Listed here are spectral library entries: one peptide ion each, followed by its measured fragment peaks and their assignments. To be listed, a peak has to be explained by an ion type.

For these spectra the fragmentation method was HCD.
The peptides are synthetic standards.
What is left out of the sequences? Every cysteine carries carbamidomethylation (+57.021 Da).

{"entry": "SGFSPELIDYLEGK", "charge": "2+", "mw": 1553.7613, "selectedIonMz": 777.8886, "moz": [120.081, 145.061, 147.113, 204.134, 207.113, 217.097, 227.103, 235.108, 274.118, 292.129, 314.134, 315.166, 333.176, 340.186, 351.166, 361.150, 379.161, 427.218, 446.261, 453.270, 458.203, 476.214, 568.298, 579.806, 587.247, 588.811, 605.256, 609.324, 623.322, 632.327, 690.344, 696.856, 700.330, 705.862, 718.341, 724.351, 731.360, 768.882, 803.430, 813.413, 831.425, 837.435, 946.451, 950.519, 1061.546, 1079.561, 1109.514, 1158.600, 1176.614, 1222.597, 1263.647, 1351.646], "y": [30, 3, 1, 11, 3, 2, 5, 10, 2, 37, 3, 2, 8, 4, 9, 18, 43, 3, 6, 2, 2, 2, 2, 2, 2, 88, 4, 8, 1, 39, 2, 4, 4, 3, 7, 22, 1, 24, 1, 2, 5, 22, 2, 13, 1, 9, 2, 1, 100, 2, 25, 2], "ann": ["F immonium", "b2", "y1", "y2", "int. FS-CO", "int. FS-H2O", "int. PE", "int. FS", "b3-H2O", "b3", "int. SPE", "y3-H2O", "y3", "int. PEL", "a4", "b4-H2O", "b4", "int. SPEL", "y4", "int. PELI", "b5-H2O", "b5", "int. PELID", "y10-H2O^2+", "b6-H2O", "y10^2+", "b6", "y5", "y11-H2O^2+", "y11^2+", "a7", "y12-H2O^2+", "b7-H2O", "y12^2+", "b7", "y6", "int. PELIDY", "parent-H2O^2+", "a8", "b8-H2O", "b8", "y7", "b9", "y8", "y9-H2O", "y9", "b10", "y10-H2O", "y10", "b11", "y11", "b12"]}
Posterior probability: 0.99